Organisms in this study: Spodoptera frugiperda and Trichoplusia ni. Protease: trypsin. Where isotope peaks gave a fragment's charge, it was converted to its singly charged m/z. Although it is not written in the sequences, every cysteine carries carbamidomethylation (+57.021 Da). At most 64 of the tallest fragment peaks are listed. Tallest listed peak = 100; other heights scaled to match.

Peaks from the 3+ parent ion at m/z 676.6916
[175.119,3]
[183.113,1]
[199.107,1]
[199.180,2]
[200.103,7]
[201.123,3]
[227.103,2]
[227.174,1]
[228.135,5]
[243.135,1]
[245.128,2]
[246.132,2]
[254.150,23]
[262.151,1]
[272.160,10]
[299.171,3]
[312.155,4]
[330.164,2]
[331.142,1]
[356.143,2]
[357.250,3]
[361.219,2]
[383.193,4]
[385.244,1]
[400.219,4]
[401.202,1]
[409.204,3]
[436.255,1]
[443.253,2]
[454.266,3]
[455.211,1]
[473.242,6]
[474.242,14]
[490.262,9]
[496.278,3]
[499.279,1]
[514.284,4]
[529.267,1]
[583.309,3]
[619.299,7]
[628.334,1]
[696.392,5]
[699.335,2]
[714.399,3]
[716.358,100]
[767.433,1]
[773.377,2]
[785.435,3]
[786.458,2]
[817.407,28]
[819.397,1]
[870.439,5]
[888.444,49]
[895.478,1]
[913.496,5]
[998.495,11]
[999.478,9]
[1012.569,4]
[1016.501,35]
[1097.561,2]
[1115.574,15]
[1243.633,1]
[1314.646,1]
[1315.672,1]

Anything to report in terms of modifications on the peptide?
Nope.

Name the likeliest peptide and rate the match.
ASLLESLAQVQATPEEVSR
Match probability: 99%

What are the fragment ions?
[(175.119, "y1"), (183.113, "SL-18 internal"), (199.107, "TP internal"), (199.180, "LL-28 internal"), (200.103, "AQ internal"), (201.123, "SL internal"), (227.103, "PE internal"), (227.174, "LL internal"), (228.135, "QV internal"), (243.135, "LE internal"), (245.128, "y2-17"), (254.150, "b3-18"), (262.151, "y2"), (272.160, "b3"), (299.171, "AQV internal"), (312.155, "LES-18 internal"), (330.164, "LES internal"), (356.143, "PEE internal"), (357.250, "a4"), (361.219, "y3"), (385.244, "b4"), (400.219, "SLAQ internal"), (401.202, "ESLA internal"), (409.204, "y7^2"), (443.253, "SLLE internal"), (455.211, "PEEV internal"), (473.242, "y4-17"), (490.262, "y4"), (496.278, "b5-18"), (514.284, "b5"), (583.309, "b6-18"), (619.299, "y5"), (696.392, "b7-18"), (699.335, "y6-17"), (714.399, "b7"), (716.358, "y6"), (767.433, "b8-18"), (785.435, "b8"), (817.407, "y7"), (870.439, "y8-18"), (888.444, "y8"), (895.478, "b9-18"), (913.496, "b9"), (998.495, "y9-18"), (999.478, "y9-17"), (1012.569, "b10"), (1016.501, "y9"), (1097.561, "y10-18"), (1115.574, "y10"), (1243.633, "y11"), (1314.646, "y12")]

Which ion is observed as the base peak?
The ion observed at m/z 716.358 is y6. It represents the last 6 residues (PEEVSR), charge 1+.

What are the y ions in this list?
y1, y2, y3, y4, y5, y6, y7, y8, y9, y10, y11 and y12.

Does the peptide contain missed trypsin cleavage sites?
No.

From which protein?
RNA helicase (LOC113494093, A0A7E5VI89, Trichoplusia ni), residues 88 to 106.